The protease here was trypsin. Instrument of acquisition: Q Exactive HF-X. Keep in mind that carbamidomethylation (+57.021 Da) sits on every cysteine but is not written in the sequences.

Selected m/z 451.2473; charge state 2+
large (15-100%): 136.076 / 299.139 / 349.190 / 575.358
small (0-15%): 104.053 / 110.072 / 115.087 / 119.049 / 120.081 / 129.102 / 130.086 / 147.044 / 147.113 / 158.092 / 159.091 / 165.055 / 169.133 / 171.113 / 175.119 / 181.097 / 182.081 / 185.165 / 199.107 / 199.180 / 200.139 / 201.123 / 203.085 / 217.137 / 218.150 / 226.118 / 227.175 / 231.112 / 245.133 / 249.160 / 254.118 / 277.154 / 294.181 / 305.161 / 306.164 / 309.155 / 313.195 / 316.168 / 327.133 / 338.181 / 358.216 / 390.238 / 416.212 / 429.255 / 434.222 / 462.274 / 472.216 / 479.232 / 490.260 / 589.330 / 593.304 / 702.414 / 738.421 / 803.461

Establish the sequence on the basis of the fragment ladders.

Since the precursor at m/z 451.2473 has charge 2+, its neutral mass is 900.480 Da.

y ions: C-terminus first, starting mass water plus a proton (19.018):
y1 147.113: +128.095 = K
y2 218.150: +71.037 = A
y3 349.190: +131.040 = M
y4 462.274: +113.084 = L/I
y5 575.358: +113.084 = L/I
y6 738.421: +163.063 = Y
Beyond the last y ion, up to the whole peptide (MH+): 163.07 = Y

Answer: the peptide is YYLIMAK, with calculated mass 900.478 Da. The ladders do not distinguish L from I.

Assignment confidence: near certain, 99%
Explained peaks: {"immonium M": 104.053, "y1-H2O": 129.102, "y1-NH3": 130.086, "immonium Y": 136.076, "y1": 147.113, "int LI-CO": 199.180, "y2-H2O": 200.139, "y2-NH3": 201.123, "int MA": 203.085, "int IM-CO": 217.137, "y2": 218.150, "int LI": 227.175, "int IM": 245.133, "int YL-CO": 249.160, "int YL": 277.154, "a2": 299.139, "int IMA": 316.168, "b2": 327.133, "y3": 349.190, "int LIM": 358.216, "int YLI": 390.238, "int LIMA": 429.255, "y4": 462.274, "y5": 575.358, "y6": 738.421}